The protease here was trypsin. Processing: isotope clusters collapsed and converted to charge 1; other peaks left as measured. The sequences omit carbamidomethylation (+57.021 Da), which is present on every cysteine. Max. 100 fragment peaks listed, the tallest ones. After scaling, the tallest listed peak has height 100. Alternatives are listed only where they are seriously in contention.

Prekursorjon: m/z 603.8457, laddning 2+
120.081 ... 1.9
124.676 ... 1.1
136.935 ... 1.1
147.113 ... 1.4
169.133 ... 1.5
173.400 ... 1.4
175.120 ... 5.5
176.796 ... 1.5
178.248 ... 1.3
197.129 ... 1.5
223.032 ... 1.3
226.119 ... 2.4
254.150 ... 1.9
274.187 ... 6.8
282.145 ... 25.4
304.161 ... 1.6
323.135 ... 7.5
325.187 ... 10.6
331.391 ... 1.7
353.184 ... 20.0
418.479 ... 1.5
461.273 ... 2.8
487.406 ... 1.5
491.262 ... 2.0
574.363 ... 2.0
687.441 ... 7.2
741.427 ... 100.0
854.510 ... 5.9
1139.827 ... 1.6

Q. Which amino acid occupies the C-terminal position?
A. The residue is arginine (R).

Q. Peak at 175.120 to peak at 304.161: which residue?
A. A gap of 129.041 fits glutamate (E), residue mass 129.043.

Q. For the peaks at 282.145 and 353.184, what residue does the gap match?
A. The match is alanine (A): gap 71.039, residue mass 71.037.

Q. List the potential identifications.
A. {"[-17.0265]-QVAALPQVLER": "99%"}

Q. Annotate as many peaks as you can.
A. y6+ 741.427, b3+ 282.145, b4+ 353.184, a4+ 325.187, y7+ 854.510, y1+ 175.120, int PQ 226.119, a3+ 254.150, y2+ 304.161

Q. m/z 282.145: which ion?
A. m/z 282.145 corresponds to b3+, i.e. the first 3 residues (QVA), charge 1+.

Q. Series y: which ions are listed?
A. y1, y2, y6 and y7.

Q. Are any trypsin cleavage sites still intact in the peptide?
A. It has none.

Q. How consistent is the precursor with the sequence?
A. Theoretical m/z 603.8457; mass error 0.0 ppm.